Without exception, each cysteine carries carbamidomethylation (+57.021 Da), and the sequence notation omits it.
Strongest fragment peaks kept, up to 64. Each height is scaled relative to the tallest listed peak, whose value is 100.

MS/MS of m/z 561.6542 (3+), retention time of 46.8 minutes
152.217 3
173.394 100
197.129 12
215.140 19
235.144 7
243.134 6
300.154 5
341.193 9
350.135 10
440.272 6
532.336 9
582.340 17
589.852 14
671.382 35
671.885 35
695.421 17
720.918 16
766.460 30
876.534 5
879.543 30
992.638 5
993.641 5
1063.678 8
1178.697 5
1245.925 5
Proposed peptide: EIVYDALLAILQHGK
Match confidence: near certain, 99%
Molecular formula: C78H127N19O22; Calculated monoisotopic mass: 1681.9403 Da; Precursor mass error: +0.3 ppm; Share of listed intensity explained: 68%; Protein: Galactose-1-phosphate uridylyltransferase (FEAC_00740, A0A0D8FYY5); Protein positions: 125-139; Organism: Ferrimicrobium acidiphilum; Observed mass: 1681.941 Da; Order taken from the database: E1-I2, L11-Q12, H13-K15
Fragment ions:
215.140  a2+
243.134  b2+
300.154  internal-DAL
341.193  y3+
350.135  internal-YDA
440.272  y8++
532.336  y10++
582.340  y5+
589.852  y11++
671.382  y12++
671.885  y12++ iso1
695.421  y6+
720.918  y13++
766.460  y7+
879.543  y8+
992.638  y9+
993.641  y9+ iso1
1063.678  y10+
1178.697  y11+

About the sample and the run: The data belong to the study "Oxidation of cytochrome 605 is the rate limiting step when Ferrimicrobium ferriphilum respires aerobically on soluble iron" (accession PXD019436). Organism: Ferrimicrobium acidiphilum DSM 19497. Sample details: run type: fraction series; strain: DSM 19497; material: cells; fraction: basic reverse phase fraction 05. Proteolytic enzyme: trypsin. MS2 spectra: HCD, acquired on Orbitrap Fusion.